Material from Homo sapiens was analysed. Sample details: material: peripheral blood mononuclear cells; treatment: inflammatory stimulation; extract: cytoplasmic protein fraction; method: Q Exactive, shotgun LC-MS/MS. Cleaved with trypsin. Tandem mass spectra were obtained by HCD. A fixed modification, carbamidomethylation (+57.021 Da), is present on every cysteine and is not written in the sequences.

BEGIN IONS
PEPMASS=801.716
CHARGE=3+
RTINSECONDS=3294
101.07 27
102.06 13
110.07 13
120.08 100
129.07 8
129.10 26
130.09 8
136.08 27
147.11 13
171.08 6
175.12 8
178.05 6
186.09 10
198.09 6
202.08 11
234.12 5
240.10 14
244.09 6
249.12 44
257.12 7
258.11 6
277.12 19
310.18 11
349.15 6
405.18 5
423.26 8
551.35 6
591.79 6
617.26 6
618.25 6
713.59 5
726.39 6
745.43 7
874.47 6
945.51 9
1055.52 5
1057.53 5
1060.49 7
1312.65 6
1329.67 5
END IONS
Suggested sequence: FEQSASNFYQQQAEGHKLYK (99%)
Mods: none | Chemical formula: C108H155N29O34 | Calculated monoisotopic mass: 2402.1291 Da | Explained intensity: 80% | From protein: Bridging integrator 2 (BIN2, Q9UBW5) | Position in protein: 43-62 | Order taken from the database: F1-E2, S4-Y9, G15-H16
Peak labels: 101.07 immonium Q; 102.06 immonium E; 110.07 immonium H; 120.08 immonium F; 129.10 y1-H2O; 130.09 y1-NH3; 136.08 immonium Y; 147.11 y1; 202.08 SN internal; 240.10 EQ-H2O internal; 249.12 a2; 257.12 QQ internal; 258.11 EQ internal; 277.12 b2; 310.18 y2; 349.15 SNF internal; 405.18 b3; 423.26 y3; 551.35 y4; 745.43 y6; 874.47 y7; 945.51 y8; 1312.65 y11-NH3; 1329.67 y11